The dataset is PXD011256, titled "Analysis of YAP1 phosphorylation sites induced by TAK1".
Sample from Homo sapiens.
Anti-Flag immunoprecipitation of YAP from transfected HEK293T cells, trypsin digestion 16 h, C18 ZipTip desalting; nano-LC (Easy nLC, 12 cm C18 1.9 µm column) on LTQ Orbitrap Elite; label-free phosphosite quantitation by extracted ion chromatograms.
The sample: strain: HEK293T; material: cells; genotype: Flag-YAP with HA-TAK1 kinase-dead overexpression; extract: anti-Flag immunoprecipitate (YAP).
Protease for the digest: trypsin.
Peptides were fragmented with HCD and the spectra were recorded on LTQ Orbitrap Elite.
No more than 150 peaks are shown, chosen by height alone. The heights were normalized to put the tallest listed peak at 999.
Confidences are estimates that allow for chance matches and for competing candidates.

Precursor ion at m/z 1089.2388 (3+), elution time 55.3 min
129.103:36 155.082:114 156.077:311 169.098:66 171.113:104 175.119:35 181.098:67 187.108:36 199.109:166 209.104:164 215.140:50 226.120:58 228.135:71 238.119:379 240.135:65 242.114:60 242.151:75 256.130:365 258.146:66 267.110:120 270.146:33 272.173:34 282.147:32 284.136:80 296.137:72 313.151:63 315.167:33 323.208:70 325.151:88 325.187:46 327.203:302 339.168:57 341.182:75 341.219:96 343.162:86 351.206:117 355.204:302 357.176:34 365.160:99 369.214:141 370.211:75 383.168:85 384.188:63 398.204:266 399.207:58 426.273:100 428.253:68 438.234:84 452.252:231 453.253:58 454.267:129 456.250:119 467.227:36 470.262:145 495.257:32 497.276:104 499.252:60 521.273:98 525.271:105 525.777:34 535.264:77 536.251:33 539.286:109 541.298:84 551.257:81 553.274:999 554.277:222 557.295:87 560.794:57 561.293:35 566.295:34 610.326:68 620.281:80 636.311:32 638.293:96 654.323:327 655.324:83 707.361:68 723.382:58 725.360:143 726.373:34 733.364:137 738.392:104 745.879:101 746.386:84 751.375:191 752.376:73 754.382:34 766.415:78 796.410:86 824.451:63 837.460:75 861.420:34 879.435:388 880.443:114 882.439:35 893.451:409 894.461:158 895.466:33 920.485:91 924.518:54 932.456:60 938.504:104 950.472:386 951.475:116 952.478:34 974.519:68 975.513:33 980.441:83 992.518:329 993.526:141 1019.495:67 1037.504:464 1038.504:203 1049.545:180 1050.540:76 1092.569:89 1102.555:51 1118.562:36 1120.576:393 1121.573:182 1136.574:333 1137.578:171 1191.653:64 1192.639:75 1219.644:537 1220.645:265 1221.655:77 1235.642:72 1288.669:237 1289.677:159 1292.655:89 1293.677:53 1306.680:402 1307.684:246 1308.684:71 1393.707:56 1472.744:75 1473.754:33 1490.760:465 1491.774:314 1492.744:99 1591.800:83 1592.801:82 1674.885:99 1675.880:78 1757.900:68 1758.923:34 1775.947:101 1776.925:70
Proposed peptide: AHSSPASLQLGAVSPGTLTPTGVVSGPAATPTAQH
P(correct): 99%
PTMs: none
Mass error: +6.3 ppm
Matched intensity: 82%
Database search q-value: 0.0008
Organism: Homo sapiens
Specificity: one end was not made by the enzyme
Order taken from the database: A1-H2, P5-A6, P15-L18, P27-A28, P31-A33
Peak assignments:
155.082 int. PG
156.077 y1
169.098 int. PA
171.113 int. LG
181.098 int. TP-H2O
187.108 int. VS
199.109 int. TP
209.104 b2
215.140 int. TL
226.120 int. GPA
228.135 int. GAV
238.119 int. SPA-H2O
240.135 int. PAA
242.114 int. SPG
242.151 int. LQ
256.130 int. SPA
258.146 int. AVS
267.110 y2-NH3
270.146 int. ATP
284.136 y2
296.137 b3
313.151 int. SGPA
315.167 int. GAVS
341.182 int. VSPG
341.219 int. LGAV
343.162 int. SSPA
357.176 int. TPTG
365.160 b4-H2O
369.214 int. PASL
370.211 int. QLGA
383.168 b4
398.204 int. PTAQ
399.207 int. PTAQ M+1
438.234 int. PAATP
454.267 int. PTGVV
467.227 y10-NH3^2
470.262 int. PGTLT
497.276 int. PASLQ
525.271 b11^2
525.777 b11^2 M+1
535.264 y5-H2O
536.251 y5-NH3
539.286 int. PAATPT
541.298 int. PTGVVS
551.257 b6
553.274 y5
554.277 y5 M+1
560.794 b12^2
561.293 b12^2 M+1
610.326 b13^2
620.281 b7-H2O
636.311 y6-H2O
638.293 b7
654.323 y6
655.324 y6 M+1
723.382 a8
725.360 y7
733.364 b8-H2O
745.879 y16^2
746.386 y16^2 M+1
751.375 b8
752.376 b8 M+1
861.420 b9-H2O
879.435 b9
880.443 b9 M+1
893.451 y9
894.461 y9 M+1
895.466 y9 M+2
932.456 y10-H2O
950.472 y10
951.475 y10 M+1
952.478 y10 M+2
974.519 b10-H2O
992.518 b10
993.526 b10 M+1
1019.495 y11-H2O
1037.504 y11
1038.504 y11 M+1
1049.545 b11
1050.540 b11 M+1
1102.555 b12-H2O
1118.562 y12-H2O
1120.576 b12
1121.573 b12 M+1
1136.574 y12
1137.578 y12 M+1
1191.653 a13
1219.644 b13
1220.645 b13 M+1
1221.655 b13 M+2
1235.642 y13
1288.669 b14-H2O
1289.677 b14-H2O M+1
1292.655 y14
1306.680 b14
1307.684 b14 M+1
1308.684 b14 M+2
1393.707 y15
1472.744 y16-H2O
1473.754 y16-H2O M+1
1490.760 y16
1491.774 y16 M+1
1591.800 y17
1592.801 y17 M+1
1674.885 b18
1675.880 b18 M+1
1775.947 b19